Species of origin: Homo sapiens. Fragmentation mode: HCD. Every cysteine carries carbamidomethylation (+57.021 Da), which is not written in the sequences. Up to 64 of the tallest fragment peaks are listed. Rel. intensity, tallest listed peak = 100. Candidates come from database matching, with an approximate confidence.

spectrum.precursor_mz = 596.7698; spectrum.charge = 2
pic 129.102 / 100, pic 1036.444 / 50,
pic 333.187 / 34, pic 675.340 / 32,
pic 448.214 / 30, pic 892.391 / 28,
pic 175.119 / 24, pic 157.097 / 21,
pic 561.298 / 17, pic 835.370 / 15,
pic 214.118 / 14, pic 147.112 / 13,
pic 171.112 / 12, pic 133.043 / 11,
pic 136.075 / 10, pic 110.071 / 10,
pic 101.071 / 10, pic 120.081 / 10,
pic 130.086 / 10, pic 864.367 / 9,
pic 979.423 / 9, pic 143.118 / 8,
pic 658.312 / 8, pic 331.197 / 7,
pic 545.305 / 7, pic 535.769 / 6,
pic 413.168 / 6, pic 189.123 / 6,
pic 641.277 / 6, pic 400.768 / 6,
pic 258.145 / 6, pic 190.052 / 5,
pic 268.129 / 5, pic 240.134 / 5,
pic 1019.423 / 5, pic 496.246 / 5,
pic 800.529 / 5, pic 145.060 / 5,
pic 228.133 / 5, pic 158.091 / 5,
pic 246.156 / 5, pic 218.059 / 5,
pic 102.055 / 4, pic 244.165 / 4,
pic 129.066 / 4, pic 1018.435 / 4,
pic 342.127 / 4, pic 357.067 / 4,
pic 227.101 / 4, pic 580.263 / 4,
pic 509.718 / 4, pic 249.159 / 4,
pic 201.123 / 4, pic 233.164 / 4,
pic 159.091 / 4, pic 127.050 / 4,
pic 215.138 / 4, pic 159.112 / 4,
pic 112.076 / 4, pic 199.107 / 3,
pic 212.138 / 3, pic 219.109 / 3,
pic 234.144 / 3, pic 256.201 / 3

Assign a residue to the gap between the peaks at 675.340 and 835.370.
The distance between the peaks is 160.030, which fits the residue mass of cysteine (C) with carbamidomethylation, 160.031.

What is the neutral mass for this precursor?
The value is 1191.525 Da, the product of (m/z − 1.00728) and 2.

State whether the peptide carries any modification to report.
Yes, the following: carbamylation on the N-terminus.

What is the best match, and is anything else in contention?
(carb)-IGSGCNLDSAR
Confidence in the match: 99%

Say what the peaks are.
175.119,y_1
246.156,y_2
333.187,y_3
448.214,y_4
561.298,y_5
675.340,y_6
835.370,y_7
892.391,y_8
979.423,y_9
1036.444,y_10
157.097,b_1
214.118,b_2
158.091,y_1-17
658.312,y_6-17
1019.423,y_10-17
509.718,y_10-18^2
129.102,a_1
127.050,internal GS-18
145.060,internal GS
218.059,internal GC
228.133,internal NL
133.043,immonium C(cam)

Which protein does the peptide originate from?
L-lactate dehydrogenase C chain (LDHC, P07864), residues 159 to 169 (shared; other genes: 3).

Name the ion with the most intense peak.
The ion a_1 accounts for m/z 129.102: the first residue (I), charge 1+, minus CO.